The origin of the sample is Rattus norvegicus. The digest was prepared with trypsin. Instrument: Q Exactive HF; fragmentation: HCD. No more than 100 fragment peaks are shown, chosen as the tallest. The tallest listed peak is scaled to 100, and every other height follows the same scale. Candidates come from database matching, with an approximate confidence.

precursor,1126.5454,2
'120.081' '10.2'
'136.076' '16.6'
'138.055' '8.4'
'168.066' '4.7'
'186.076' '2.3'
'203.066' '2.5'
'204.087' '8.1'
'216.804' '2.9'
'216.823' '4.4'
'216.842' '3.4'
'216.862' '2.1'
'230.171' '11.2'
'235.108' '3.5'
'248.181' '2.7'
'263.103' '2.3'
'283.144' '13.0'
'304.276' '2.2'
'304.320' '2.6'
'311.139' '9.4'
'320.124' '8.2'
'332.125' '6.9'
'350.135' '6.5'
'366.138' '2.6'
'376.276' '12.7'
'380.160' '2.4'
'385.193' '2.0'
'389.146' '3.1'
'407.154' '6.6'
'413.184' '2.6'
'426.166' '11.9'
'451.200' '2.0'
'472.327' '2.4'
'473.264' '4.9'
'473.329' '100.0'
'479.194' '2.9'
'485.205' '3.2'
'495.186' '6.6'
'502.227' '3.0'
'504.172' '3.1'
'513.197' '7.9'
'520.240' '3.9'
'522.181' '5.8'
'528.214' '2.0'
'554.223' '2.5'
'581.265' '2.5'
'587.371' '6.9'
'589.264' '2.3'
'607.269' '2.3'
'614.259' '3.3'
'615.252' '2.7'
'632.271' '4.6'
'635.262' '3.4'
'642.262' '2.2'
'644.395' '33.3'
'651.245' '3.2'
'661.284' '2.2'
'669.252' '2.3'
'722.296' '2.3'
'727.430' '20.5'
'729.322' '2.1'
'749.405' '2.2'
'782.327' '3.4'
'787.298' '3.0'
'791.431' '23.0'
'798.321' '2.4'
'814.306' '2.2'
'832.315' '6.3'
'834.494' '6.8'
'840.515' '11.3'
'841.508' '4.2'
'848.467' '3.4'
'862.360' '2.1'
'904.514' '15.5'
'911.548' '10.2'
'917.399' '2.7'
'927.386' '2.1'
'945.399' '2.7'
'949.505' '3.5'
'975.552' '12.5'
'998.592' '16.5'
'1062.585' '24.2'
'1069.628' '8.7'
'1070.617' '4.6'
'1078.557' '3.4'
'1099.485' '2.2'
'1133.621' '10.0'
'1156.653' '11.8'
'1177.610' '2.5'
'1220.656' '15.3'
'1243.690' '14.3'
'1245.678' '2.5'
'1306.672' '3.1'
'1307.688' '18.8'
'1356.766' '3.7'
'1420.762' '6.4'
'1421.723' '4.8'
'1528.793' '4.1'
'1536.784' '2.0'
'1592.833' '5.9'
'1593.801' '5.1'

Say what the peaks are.
y(1) +K(+229.16)	376.28
y(2) +P	473.33
y(3) +N	587.37
y(4) +G	644.40
y(5) +M(+15.99)	791.43
y(6) +I	904.51
y(7) +A	975.55
y(8) +S	1062.59
y(9) +A	1133.62
y(10) +S	1220.66
y(11) +S	1307.69
y(12) +L	1420.76
y(14) +GD	1592.83
b(2) +YF	311.14
b(3) +D	426.17
b(4) +S	513.20
b(7) +FGD	832.32
b(8) +L	945.40
y(5)-CH4SO	727.43
y(6)-CH4SO	840.52
y(7)-CH4SO	911.55
y(8)-CH4SO	998.59
y(9)-CH4SO	1069.63
y(10)-CH4SO	1156.65
y(11)-CH4SO	1243.69
y(12)-CH4SO	1356.77
b(4)-H2O	495.19
b(5)-H2O	642.26
b(7)-H2O	814.31
b(8)-H2O	927.39
a(2)	283.14
a(4)	485.21
int DS	203.07
int SF	235.11
int FD	263.10
int FGD	320.12
int FDS-H2O	332.13
int FDS	350.14
int DSFG	407.15
F immonium	120.08
Y immonium	136.08
intact tag	230.17

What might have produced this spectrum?
#1 YFDSFGDLSSASAIM(+15.99)GNPK(+229.16) (confidence 0.99)